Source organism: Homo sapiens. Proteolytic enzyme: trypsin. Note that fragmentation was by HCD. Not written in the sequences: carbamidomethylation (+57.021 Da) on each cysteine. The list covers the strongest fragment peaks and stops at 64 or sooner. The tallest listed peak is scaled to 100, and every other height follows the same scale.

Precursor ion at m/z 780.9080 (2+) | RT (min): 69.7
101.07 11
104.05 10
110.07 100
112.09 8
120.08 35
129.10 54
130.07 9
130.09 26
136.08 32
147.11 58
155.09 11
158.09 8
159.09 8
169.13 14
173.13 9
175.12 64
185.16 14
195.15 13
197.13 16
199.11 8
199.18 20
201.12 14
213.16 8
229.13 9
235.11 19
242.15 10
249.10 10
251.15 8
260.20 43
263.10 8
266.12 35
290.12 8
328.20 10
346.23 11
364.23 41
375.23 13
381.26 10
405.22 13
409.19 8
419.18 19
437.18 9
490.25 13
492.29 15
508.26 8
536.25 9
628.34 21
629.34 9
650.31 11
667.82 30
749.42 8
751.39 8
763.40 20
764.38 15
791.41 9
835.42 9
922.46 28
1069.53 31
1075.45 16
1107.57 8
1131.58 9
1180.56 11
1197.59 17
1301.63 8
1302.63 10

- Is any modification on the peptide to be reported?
  No.

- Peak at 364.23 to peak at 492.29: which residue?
  Gap: 128.06 | Match: glutamine (Q) | Residue mass: 128.06

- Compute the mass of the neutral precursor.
  1559.801 Da, from (m/z − 1.00728) × 2.

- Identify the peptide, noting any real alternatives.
  1. LIHQFSTMIDDIK [99%]

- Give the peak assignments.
  101.07 (imm. Q), 104.05 (imm. M), 110.07 (imm. H), 120.08 (imm. F), 129.10 (y1-18), 130.09 (y1-17), 147.11 (y1), 199.18 (a2), 235.11 (int(FS)), 251.15 (int(IH)), 260.20 (y2), 266.12 (int(HQ)), 346.23 (b3-18), 364.23 (b3), 375.23 (y3), 405.22 (b7-18^2), 490.25 (y4), 492.29 (b4), 667.82 (y11^2), 835.42 (y7), 922.46 (y8), 1069.53 (y9), 1180.56 (y10-17), 1197.59 (y10), 1301.63 (b11), 1302.63 (b11 13C)

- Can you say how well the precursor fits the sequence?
  The theoretical m/z is 780.9082, which gives an error of -0.2 ppm.

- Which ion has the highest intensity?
  Peak m/z 110.07 -> imm. H: the immonium ion of histidine.

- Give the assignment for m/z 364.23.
  m/z 364.23 is identified as b3, representing the first 3 residues (LIH), charge 1+.